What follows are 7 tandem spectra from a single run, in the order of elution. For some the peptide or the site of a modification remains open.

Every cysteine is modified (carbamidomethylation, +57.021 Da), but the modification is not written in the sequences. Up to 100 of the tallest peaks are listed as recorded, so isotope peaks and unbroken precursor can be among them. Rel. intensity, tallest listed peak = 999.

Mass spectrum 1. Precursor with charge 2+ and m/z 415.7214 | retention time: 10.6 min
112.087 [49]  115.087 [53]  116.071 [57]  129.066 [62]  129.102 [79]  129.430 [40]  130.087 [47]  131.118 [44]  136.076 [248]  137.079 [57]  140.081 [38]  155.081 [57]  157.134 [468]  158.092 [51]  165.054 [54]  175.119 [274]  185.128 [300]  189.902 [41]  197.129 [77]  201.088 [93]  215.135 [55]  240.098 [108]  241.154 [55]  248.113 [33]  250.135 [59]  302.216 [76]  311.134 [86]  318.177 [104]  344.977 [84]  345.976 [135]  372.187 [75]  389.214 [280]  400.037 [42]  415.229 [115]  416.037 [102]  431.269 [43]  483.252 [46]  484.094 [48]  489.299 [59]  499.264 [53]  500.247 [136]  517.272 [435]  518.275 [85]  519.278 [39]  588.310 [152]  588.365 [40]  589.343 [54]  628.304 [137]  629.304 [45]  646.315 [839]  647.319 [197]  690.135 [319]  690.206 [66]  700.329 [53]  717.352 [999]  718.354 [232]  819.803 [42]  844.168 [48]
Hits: {"LAEQAE[+14.0157]R": "45%", "IAEQAE[+14.0157]R": "45%"}
Fragment matches (top candidate): 112.09 -> imm(R-NH3); 157.13 -> a2; 158.09 -> y1-NH3; 175.12 -> y1; 185.13 -> b2; 201.09 -> internal AE; 250.14 -> y4-H2O^2; 318.18 -> y2; 372.19 -> y3-NH3; 389.21 -> y3; 499.26 -> y4-H2O; 500.25 -> y4-NH3; 517.27 -> y4; 518.28 -> y4 isotope; 519.28 -> y4 2nd isotope; 628.30 -> y5-H2O; 629.30 -> y5-H2O isotope; 646.32 -> y5; 647.32 -> y5 isotope; 700.33 -> y6-NH3; 717.35 -> y6; 718.35 -> y6 isotope

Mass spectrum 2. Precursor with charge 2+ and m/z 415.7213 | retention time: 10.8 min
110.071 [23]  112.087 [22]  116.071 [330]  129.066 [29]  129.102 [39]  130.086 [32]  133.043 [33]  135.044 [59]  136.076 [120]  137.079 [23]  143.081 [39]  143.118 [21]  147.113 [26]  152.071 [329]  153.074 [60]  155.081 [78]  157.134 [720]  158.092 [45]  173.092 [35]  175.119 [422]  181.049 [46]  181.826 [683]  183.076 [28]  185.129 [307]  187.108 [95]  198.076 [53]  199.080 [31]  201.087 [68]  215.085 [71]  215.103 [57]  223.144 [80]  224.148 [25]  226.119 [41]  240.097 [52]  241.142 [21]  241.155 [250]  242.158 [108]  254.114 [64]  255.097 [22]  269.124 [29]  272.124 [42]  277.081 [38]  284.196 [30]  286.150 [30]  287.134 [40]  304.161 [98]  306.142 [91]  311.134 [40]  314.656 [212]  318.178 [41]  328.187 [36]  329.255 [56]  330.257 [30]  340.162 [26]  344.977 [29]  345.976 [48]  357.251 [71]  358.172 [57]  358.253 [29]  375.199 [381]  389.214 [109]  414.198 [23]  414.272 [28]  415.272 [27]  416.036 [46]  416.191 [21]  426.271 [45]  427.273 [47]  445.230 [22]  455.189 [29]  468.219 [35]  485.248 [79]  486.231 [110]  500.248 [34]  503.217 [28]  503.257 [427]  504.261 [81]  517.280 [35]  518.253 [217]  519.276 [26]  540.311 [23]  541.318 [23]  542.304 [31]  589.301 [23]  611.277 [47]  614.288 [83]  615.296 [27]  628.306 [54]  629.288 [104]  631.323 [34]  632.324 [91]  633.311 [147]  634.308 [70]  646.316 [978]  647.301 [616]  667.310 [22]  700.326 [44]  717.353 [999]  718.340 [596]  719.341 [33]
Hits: {"LAE[+14.0157]QAER": "45%", "IAE[+14.0157]QAER": "45%"}
Fragment matches (top candidate): 112.09 -> imm(R-NH3); 157.13 -> a2; 158.09 -> y1-NH3; 173.09 -> internal AE-CO; 175.12 -> y1; 183.08 -> internal AE-H2O; 185.13 -> b2; 187.11 -> internal AE[+14.0157]-CO; 201.09 -> internal AE; 215.10 -> internal AE[+14.0157]; 254.11 -> internal E[+14.0157]Q-H2O; 272.12 -> internal E[+14.0157]Q; 286.15 -> y2-H2O; 287.13 -> y2-NH3; 304.16 -> y2; 314.66 -> y5-H2O^2; 328.19 -> b3; 358.17 -> y3-NH3; 375.20 -> y3; 414.20 -> internal AE[+14.0157]QA; 485.25 -> y4-H2O; 486.23 -> y4-NH3; 503.26 -> y4; 504.26 -> y4 isotope; 628.31 -> y5-H2O; 629.29 -> y5-NH3; 646.32 -> y5; 700.33 -> y6-NH3; 717.35 -> y6

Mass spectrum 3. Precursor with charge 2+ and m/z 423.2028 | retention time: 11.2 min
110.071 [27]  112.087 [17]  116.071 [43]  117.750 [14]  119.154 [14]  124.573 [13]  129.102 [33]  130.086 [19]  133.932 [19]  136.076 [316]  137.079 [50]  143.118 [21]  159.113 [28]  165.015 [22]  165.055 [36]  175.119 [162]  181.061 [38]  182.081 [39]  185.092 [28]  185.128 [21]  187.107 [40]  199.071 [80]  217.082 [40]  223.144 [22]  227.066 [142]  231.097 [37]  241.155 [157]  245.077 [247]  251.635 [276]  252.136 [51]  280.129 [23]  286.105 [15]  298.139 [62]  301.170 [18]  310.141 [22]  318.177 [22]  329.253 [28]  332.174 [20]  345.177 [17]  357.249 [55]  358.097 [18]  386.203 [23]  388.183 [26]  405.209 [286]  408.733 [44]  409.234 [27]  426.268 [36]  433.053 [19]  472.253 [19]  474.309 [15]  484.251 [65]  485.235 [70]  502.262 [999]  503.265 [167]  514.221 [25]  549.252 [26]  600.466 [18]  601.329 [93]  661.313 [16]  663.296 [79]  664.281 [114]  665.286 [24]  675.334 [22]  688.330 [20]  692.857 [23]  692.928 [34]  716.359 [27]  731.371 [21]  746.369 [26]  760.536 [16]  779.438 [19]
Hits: {"EDVPSE[+14.0157]R": "90%"}
Fragment matches: 112.09 -> imm(R-NH3); 175.12 -> y1; 185.09 -> internal PS; 217.08 -> a2; 227.07 -> b2-H2O; 231.10 -> internal SE[+14.0157]; 245.08 -> b2; 251.64 -> y4^2; 252.14 -> y4^2 isotope; 301.17 -> y5^2; 318.18 -> y2; 388.18 -> y3-NH3; 405.21 -> y3; 484.25 -> y4-H2O; 485.24 -> y4-NH3; 502.26 -> y4; 503.27 -> y4 isotope; 601.33 -> y5; 716.36 -> y6

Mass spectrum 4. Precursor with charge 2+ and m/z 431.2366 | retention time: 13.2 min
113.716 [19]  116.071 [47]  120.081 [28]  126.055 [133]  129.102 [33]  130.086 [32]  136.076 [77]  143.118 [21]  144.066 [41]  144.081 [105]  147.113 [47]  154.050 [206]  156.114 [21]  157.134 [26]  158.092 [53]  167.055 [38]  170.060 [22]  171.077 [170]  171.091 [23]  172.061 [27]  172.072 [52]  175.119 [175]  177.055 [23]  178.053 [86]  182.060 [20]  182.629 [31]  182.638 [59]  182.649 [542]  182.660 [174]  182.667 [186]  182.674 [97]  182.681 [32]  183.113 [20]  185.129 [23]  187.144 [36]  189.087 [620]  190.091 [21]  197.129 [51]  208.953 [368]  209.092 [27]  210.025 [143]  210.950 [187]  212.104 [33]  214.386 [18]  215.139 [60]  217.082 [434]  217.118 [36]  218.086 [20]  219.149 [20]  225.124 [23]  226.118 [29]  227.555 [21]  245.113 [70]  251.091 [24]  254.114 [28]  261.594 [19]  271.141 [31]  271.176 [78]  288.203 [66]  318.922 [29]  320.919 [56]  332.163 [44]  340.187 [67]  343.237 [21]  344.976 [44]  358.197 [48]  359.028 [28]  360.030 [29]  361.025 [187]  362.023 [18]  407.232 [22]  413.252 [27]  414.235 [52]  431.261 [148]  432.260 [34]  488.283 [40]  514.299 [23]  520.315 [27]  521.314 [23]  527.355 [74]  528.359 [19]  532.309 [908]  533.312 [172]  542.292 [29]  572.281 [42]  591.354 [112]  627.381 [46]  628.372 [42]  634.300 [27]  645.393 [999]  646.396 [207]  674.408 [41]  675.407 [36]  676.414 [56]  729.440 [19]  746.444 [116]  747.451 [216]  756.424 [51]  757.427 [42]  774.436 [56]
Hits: {"SEITE[+14.0157]LR": "90%"}
Fragment matches: 158.09 -> y1-NH3; 175.12 -> y1; 187.14 -> internal IT-CO; 189.09 -> a2; 190.09 -> a2 isotope; 197.13 -> internal IT-H2O; 215.14 -> internal IT; 217.08 -> b2; 217.12 -> internal TE[+14.0157]-CO; 218.09 -> b2 isotope; 245.11 -> internal TE[+14.0157]; 271.18 -> y2-NH3; 288.20 -> y2; 340.19 -> internal ITE[+14.0157]-H2O; 358.20 -> internal ITE[+14.0157]; 413.25 -> y3-H2O; 414.24 -> y3-NH3; 514.30 -> y4-H2O; 532.31 -> y4; 533.31 -> y4 isotope; 627.38 -> y5-H2O; 628.37 -> y5-NH3; 645.39 -> y5; 646.40 -> y5 isotope; 756.42 -> y6-H2O; 757.43 -> y6-H2O isotope; 774.44 -> y6

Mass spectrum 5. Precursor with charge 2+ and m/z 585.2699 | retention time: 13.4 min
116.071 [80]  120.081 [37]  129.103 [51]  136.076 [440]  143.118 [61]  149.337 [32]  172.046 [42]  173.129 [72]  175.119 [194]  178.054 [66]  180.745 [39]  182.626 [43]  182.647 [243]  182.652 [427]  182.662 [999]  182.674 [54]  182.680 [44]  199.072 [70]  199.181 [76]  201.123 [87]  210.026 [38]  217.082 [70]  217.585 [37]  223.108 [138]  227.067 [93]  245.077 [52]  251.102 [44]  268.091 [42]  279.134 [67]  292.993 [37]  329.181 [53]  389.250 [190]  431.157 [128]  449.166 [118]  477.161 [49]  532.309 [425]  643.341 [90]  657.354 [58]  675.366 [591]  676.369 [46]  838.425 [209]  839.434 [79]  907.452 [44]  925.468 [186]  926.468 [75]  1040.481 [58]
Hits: {"EDSYE[+14.0157]E[+14.0157]TIR": "90%"}
Fragment matches: 136.08 -> imm(Y); 175.12 -> y1; 217.08 -> a2; 223.11 -> internal SY-CO; 227.07 -> b2-H2O; 245.08 -> b2; 251.10 -> internal SY; 329.18 -> y5-H2O^2; 389.25 -> y3; 477.16 -> b4-H2O; 532.31 -> y4; 657.35 -> y5-H2O; 675.37 -> y5; 676.37 -> y5 isotope; 838.43 -> y6; 839.43 -> y6 isotope; 907.45 -> y7-H2O; 925.47 -> y7; 926.47 -> y7 isotope; 1040.48 -> y8

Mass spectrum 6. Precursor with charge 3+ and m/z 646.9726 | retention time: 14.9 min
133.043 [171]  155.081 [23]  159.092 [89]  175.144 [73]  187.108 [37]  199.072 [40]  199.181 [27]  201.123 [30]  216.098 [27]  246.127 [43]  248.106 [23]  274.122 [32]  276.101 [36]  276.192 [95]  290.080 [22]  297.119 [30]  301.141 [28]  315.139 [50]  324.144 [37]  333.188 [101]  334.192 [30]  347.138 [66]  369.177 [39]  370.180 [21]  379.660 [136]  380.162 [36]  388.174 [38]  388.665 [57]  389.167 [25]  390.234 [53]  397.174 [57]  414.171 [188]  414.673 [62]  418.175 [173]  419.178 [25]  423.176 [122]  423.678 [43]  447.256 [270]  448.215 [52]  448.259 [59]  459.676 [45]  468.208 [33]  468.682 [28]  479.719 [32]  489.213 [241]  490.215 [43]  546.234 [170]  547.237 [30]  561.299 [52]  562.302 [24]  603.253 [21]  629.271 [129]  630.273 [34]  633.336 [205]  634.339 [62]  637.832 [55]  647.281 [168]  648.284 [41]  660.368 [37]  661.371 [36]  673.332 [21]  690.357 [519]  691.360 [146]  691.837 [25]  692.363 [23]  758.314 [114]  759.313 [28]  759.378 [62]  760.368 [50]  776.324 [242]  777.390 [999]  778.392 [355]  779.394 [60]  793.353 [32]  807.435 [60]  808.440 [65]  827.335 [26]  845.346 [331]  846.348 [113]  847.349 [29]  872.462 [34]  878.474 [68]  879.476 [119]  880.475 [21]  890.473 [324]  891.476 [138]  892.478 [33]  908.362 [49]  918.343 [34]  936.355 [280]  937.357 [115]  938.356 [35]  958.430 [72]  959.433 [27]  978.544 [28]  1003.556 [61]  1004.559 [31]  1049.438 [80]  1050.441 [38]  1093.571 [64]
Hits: {"[+28.0313]-SCAAAGTECLISGWGNTK[+28.0313]": "90%"}
Fragment matches: 133.04 -> imm(C(cam)); 159.09 -> imm(W); 175.14 -> y1; 187.11 -> y3-NH3^2; 201.12 -> internal IS; 216.10 -> internal NT; 246.13 -> internal CL-CO; 248.11 -> a2; 274.12 -> internal CL; 276.10 -> b2; 276.19 -> y2; 290.08 -> internal EC; 347.14 -> b3; 390.23 -> y3; 418.18 -> b4; 419.18 -> b4 isotope; 447.26 -> y4; 448.26 -> y4 isotope; 489.21 -> b5; 490.22 -> b5 isotope; 546.23 -> b6; 547.24 -> b6 isotope; 629.27 -> b7-H2O; 630.27 -> b7-H2O isotope; 633.34 -> y5; 634.34 -> y5 isotope; 673.33 -> y6-NH3; 690.36 -> y6; 691.36 -> y6 isotope; 692.36 -> y6 2nd isotope; 758.31 -> b8-H2O; 759.31 -> b8-H2O isotope; 759.38 -> y7-H2O; 760.37 -> y7-NH3; 776.32 -> b8; 777.39 -> y7; 778.39 -> y7 isotope; 779.39 -> y7 2nd isotope; 872.46 -> y8-H2O; 890.47 -> y8; 891.48 -> y8 isotope; 892.48 -> y8 2nd isotope; 908.36 -> a9; 918.34 -> b9-H2O; 936.36 -> b9; 937.36 -> b9 isotope; 938.36 -> b9 2nd isotope; 1003.56 -> y9; 1004.56 -> y9 isotope; 1049.44 -> b10; 1050.44 -> b10 isotope

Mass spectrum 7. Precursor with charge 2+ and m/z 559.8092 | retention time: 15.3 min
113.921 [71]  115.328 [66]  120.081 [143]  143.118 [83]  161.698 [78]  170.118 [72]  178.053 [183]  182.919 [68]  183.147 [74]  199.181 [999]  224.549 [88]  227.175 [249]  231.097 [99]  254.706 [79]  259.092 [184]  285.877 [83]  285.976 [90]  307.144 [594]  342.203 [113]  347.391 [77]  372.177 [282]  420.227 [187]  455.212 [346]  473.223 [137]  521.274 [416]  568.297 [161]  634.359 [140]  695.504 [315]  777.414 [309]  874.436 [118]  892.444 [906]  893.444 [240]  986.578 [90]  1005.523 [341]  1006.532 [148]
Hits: {"ILDE[+14.0157]LTLCK": "90%"}
Fragment matches: 199.18 -> a2; 227.18 -> b2; 231.10 -> internal DE[+14.0157]-CO; 259.09 -> internal DE[+14.0157]; 307.14 -> y2; 342.20 -> b3; 372.18 -> internal LDE[+14.0157]; 420.23 -> y3; 473.22 -> internal DE[+14.0157]LT; 521.27 -> y4; 634.36 -> y5; 777.41 -> y6; 874.44 -> y7-H2O; 892.44 -> y7; 893.44 -> y7 isotope; 1005.52 -> y8; 1006.53 -> y8 isotope

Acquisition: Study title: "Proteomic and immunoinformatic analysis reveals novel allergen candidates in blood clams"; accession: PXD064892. Enzymatic digestion was performed using trypsin. Analysis was carried out on Orbitrap Exploris 240.